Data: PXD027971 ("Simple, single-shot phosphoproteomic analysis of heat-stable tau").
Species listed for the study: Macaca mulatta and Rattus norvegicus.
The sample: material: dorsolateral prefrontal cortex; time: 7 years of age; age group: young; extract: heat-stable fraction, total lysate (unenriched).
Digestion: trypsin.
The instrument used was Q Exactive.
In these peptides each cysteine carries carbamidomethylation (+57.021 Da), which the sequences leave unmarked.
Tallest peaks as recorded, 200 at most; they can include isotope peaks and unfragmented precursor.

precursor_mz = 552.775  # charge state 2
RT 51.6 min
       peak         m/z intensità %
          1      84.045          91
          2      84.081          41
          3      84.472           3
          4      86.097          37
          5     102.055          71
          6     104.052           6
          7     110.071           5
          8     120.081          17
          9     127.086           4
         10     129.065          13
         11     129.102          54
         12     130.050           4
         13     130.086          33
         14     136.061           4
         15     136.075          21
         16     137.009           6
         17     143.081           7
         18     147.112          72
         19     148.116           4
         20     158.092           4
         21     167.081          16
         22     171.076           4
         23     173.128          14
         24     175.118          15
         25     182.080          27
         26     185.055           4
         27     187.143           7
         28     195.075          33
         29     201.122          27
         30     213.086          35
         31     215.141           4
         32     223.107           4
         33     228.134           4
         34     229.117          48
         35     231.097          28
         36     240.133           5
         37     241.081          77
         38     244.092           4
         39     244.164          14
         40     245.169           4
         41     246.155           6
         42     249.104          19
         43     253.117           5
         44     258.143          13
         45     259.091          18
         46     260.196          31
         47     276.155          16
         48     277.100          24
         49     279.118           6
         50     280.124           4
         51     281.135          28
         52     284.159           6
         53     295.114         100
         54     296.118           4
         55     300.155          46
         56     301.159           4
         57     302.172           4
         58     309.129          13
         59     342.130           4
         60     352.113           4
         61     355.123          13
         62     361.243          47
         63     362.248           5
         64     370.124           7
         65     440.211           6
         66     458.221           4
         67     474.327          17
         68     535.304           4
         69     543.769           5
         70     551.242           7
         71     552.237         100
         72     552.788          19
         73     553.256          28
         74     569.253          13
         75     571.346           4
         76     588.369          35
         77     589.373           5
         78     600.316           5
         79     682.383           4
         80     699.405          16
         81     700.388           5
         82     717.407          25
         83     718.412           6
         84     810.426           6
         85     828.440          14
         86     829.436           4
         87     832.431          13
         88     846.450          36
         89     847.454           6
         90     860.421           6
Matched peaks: E-H2O immonium (84.045) | K-NH3 immonium (84.081) | L/I immonium (86.097) | a1 (102.055) | y1-H2O (129.102) | y1-NH3 (130.086) | y1 (147.112) | y1 isotope (148.116) | a2 (231.097) | b2-H2O (241.081) | b2 (259.091) | y2 (260.196) | y3 (361.243) | y3 isotope (362.248) | b3-H2O (370.124) | internal ENLT (458.221) | y4 (474.327) | prec-H2O++ (543.769) | y5-NH3 (571.346) | y5 (588.369) | y5 isotope (589.373) | y6-H2O (699.405) | y6-NH3 (700.388) | y6 (717.407) | y6 isotope (718.412) | y7-H2O (828.440) | y7-H2O isotope (829.436) | y7 (846.450) | y7 isotope (847.454)
Likeliest peptide: EEEENLTLK
How sure: 0.99
Elemental formula: C46H77N11O20; Monoisotopic mass: 1103.5346 Da; Cleavages seen: 7 of 8; Measured neutral mass: 1103.535 Da; Residues whose order the peaks leave open: none